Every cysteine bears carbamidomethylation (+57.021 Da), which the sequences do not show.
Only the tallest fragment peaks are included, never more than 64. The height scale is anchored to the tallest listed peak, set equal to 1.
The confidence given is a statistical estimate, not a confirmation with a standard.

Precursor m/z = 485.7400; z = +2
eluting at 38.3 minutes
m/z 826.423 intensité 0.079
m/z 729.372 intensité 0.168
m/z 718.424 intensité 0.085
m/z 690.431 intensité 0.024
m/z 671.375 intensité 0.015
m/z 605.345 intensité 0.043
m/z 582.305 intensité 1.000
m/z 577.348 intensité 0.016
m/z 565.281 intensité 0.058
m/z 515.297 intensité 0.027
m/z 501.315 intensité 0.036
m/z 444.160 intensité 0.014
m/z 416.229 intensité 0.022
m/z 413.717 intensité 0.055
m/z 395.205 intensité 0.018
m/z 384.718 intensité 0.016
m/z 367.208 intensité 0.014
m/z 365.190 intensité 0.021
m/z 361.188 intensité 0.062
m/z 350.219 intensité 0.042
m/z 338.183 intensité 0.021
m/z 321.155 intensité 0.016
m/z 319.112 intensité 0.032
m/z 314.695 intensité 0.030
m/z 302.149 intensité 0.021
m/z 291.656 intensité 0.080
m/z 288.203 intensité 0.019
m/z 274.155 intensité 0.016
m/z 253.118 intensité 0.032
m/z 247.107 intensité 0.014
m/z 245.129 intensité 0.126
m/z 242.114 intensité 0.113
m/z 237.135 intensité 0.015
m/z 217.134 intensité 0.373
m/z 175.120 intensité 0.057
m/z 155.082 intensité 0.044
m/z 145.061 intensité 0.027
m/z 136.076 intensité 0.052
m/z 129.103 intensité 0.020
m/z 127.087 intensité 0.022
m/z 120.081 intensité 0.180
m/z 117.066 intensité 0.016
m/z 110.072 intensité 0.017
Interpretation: SGPFPFYR
Est. probability: 0.90
Competing matches: none
PTMs: none | Chemical formula: C48H63N11O11 | Calculated monoisotopic mass: 969.4709 Da | Mass error: -5.6 ppm | Bonds covered: 5 of 7 | From protein: Decapping and exoribonuclease protein (DXO, O77932) | Protein positions: 37-44 | Taxon: Homo sapiens | Measured neutral mass: 969.465 Da
Ions assigned:
m/z 826.423 intensité 0.079 "y6"
m/z 729.372 intensité 0.168 "y5"
m/z 718.424 intensité 0.085 "?"
m/z 690.431 intensité 0.024 "?"
m/z 671.375 intensité 0.015 "?"
m/z 605.345 intensité 0.043 "?"
m/z 582.305 intensité 1.000 "y4"
m/z 577.348 intensité 0.016 "?"
m/z 565.281 intensité 0.058 "y4-NH3"
m/z 515.297 intensité 0.027 "?"
m/z 501.315 intensité 0.036 "?"
m/z 444.160 intensité 0.014 "?"
m/z 416.229 intensité 0.022 "?"
m/z 413.717 intensité 0.055 "y6++"
m/z 395.205 intensité 0.018 "?"
m/z 384.718 intensité 0.016 "?"
m/z 367.208 intensité 0.014 "?"
m/z 365.190 intensité 0.021 "y5++"
m/z 361.188 intensité 0.062 "?"
m/z 350.219 intensité 0.042 "?"
m/z 338.183 intensité 0.021 "y2"
m/z 321.155 intensité 0.016 "y2-NH3"
m/z 319.112 intensité 0.032 "?"
m/z 314.695 intensité 0.030 "?"
m/z 302.149 intensité 0.021 "GPF internal"
m/z 291.656 intensité 0.080 "y4++"
m/z 288.203 intensité 0.019 "?"
m/z 274.155 intensité 0.016 "?"
m/z 253.118 intensité 0.032 "?"
m/z 247.107 intensité 0.014 "?"
m/z 245.129 intensité 0.126 "PF internal"
m/z 242.114 intensité 0.113 "b3"
m/z 237.135 intensité 0.015 "?"
m/z 217.134 intensité 0.373 "PF-CO internal"
m/z 175.120 intensité 0.057 "y1"
m/z 155.082 intensité 0.044 "GP internal"
m/z 145.061 intensité 0.027 "b2"
m/z 136.076 intensité 0.052 "Y immonium"
m/z 129.103 intensité 0.020 "?"
m/z 127.087 intensité 0.022 "GP-CO internal"
m/z 120.081 intensité 0.180 "F immonium"
m/z 117.066 intensité 0.016 "a2"
m/z 110.072 intensité 0.017 "?"

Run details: The analysed material came from Homo sapiens. Fragmentation technique: HCD.